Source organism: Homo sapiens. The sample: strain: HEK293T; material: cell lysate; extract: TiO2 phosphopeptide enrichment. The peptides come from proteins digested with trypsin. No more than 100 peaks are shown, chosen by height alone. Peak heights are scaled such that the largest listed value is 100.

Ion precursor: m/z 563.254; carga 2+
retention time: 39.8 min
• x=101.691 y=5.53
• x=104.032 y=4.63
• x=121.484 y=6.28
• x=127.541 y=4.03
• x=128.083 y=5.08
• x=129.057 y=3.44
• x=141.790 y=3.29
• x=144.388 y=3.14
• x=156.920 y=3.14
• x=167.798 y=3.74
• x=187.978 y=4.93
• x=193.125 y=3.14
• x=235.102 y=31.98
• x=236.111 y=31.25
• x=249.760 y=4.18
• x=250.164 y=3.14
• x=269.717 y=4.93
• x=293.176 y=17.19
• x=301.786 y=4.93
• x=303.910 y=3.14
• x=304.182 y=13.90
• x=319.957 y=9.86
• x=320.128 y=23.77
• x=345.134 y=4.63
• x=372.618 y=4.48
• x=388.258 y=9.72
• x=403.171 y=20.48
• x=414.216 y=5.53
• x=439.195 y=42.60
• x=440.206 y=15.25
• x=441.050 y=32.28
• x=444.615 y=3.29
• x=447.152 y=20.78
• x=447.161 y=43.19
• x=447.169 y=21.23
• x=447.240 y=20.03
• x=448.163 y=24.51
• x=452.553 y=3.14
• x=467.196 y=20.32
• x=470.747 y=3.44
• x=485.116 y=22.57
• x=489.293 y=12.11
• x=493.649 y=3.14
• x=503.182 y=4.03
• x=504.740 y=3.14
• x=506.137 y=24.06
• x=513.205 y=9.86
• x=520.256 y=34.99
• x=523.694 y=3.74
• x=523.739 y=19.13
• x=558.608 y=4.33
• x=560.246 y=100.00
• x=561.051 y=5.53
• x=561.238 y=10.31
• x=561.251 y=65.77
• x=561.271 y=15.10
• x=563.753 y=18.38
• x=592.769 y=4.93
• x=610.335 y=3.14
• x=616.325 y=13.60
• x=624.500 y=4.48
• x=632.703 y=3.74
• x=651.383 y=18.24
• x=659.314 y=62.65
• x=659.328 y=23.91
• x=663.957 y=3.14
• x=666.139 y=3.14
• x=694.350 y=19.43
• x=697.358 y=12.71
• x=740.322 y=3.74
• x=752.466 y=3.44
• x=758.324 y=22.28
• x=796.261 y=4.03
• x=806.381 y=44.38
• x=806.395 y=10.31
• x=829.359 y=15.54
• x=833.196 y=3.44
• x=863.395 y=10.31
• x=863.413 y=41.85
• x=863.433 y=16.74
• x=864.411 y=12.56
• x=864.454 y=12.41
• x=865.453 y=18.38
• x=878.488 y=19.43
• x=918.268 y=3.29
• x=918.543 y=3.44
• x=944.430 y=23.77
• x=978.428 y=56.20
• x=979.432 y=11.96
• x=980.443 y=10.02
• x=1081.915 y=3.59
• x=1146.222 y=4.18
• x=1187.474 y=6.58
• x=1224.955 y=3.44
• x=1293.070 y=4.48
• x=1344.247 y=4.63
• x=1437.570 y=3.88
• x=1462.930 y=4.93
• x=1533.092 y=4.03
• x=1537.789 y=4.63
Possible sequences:
* FDGFVLY(+79.97)GK	almost certain, 99%
PTMs: phosphorylation on Y7
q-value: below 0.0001
From protein: Zinc finger homeobox protein 3 (ZFHX3, Q15911)
Residues: 269-277
Species: Homo sapiens
Observed mass: 1124.493 Da
Residues the ladder does not order: Y7-K9
Identified fragments:
- 320.128: b3
- 439.195: a4
- 447.161: y3
- 448.163: y3 isotope
- 467.196: b4
- 560.246: y4
- 561.251: y4 isotope
- 659.314: y5
- 806.381: y6
- 863.413: y7
- 864.411: y7 isotope
- 978.428: y8
- 979.432: y8 isotope
- 980.443: y8 2nd isotope